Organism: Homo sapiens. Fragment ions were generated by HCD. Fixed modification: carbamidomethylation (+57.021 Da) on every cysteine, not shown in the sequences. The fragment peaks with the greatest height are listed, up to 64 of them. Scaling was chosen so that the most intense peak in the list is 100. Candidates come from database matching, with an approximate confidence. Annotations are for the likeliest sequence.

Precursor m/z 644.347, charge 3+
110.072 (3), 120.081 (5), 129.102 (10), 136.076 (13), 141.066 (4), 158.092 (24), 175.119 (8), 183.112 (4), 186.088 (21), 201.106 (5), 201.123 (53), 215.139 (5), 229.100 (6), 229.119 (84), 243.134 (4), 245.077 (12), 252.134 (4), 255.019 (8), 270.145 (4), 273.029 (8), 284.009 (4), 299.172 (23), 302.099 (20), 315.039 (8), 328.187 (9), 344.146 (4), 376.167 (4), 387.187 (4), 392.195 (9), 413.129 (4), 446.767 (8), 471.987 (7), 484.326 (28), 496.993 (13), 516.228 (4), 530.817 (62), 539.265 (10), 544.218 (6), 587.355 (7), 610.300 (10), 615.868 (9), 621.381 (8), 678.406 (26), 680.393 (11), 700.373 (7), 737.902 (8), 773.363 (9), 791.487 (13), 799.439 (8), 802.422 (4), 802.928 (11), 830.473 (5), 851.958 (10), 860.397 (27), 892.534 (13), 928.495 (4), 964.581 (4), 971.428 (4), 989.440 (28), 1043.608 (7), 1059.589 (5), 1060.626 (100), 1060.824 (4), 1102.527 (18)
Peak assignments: y1 175.12 | y4 484.33 | y5 621.38 | y6 678.41 | y7 791.49 | y8 892.53 | y8²⁺ 446.77 | y10 1060.63 | y10²⁺ 530.82 | y11²⁺ 587.36 | y12²⁺ 615.87 | y13²⁺ 680.39 | y14²⁺ 737.90 | y15²⁺ 802.42 | y16²⁺ 851.96 | b2 229.12 | b3 328.19 | y1-NH3 158.09 | y10-NH3 1043.61 | a2 201.12 | TL internal 215.14 | ED internal 245.08 | PAT-H2O internal 252.13 | PAT internal 270.15 | DEG internal 302.10 | VED internal 344.15 | Imm-H 110.07
Leading candidate: VEVEDEGLPATLGHPVLR
Confidence: 99%
Next best: none found
PTMs: none
Formula: C85H139N23O28
Matched intensity: 63%
Backbone bonds with an ion: 13 of 17
From protein: SH2 domain-containing protein 2A (SH2D2A, Q9NP31)
Organism: Homo sapiens
Observed mass: 1930.019 Da
Residues the ladder does not order: V1-E2, P9-A10, P15-L17